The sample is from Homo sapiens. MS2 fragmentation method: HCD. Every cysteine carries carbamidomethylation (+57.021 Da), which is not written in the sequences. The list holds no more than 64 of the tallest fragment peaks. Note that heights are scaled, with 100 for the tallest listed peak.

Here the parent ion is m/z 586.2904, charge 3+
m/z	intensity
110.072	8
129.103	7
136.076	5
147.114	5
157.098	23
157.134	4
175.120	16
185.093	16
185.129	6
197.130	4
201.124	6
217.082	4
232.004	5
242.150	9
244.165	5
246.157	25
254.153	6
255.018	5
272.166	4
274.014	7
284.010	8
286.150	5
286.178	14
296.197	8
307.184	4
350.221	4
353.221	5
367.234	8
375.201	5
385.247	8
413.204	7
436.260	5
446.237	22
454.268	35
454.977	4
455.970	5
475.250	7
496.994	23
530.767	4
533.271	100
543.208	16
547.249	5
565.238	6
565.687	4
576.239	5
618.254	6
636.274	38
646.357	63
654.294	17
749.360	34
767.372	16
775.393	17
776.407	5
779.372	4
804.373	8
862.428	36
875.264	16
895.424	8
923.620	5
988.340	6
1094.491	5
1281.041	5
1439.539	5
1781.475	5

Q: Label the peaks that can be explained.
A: H immonium at 110.072 | AL-CO internal at 157.134 | y1+ at 175.120 | AL internal at 185.129 | LS internal at 201.124 | SE internal at 217.082 | LQ internal at 242.150 | y2+ at 246.157 | y3+ at 375.201 | y4+ at 446.237 | y5+ at 533.271 | b11-H2O++ at 547.249 | b6-H2O+ at 565.238 | b7-H2O+ at 636.274 | y6+ at 646.357 | b7+ at 654.294 | b8-H2O+ at 749.360 | b8+ at 767.372 | y7+ at 775.393 | y8+ at 862.428 | b9+ at 895.424 | b11-NH3+ at 1094.491

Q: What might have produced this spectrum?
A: EAASHSALQSELSAEAR, confident

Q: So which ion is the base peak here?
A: The m/z 533.271 peak is y5+, meaning the last 5 residues (SAEAR), charge 1+.